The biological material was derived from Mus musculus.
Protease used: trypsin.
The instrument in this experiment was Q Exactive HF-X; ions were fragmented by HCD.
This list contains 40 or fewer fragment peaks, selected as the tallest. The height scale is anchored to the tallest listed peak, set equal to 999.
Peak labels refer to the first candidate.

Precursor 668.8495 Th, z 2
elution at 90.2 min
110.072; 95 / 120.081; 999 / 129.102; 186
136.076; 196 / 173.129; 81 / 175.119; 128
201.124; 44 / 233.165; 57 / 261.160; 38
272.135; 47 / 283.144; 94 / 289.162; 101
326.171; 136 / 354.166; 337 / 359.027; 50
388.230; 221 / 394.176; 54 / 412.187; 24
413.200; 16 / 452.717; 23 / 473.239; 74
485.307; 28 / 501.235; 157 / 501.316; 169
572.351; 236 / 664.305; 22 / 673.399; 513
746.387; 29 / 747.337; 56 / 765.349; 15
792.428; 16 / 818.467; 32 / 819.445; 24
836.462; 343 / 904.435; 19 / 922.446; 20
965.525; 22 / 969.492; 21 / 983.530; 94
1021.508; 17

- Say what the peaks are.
  175.119 (y(1)), 289.162 (y(2)), 388.230 (y(3)), 501.316 (y(4)), 572.351 (y(5)), 673.399 (y(6)), 836.462 (y(7)), 983.530 (y(8)), 354.166 (b(3)), 501.235 (b(4)), 664.305 (b(5)), 765.349 (b(6)), 272.135 (y(2)-NH3), 965.525 (y(8)-H2O), 747.337 (b(6)-H2O), 326.171 (a(3)), 473.239 (a(4)), 233.165 (internal IF-CO), 261.160 (internal IF), 394.176 (internal FYT-H2O), 412.187 (internal FYT), 120.081 (imm(F)), 136.076 (imm(Y))

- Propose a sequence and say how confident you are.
  (pyro)-QEIFYTAIVNR
Estimated confidence: 99%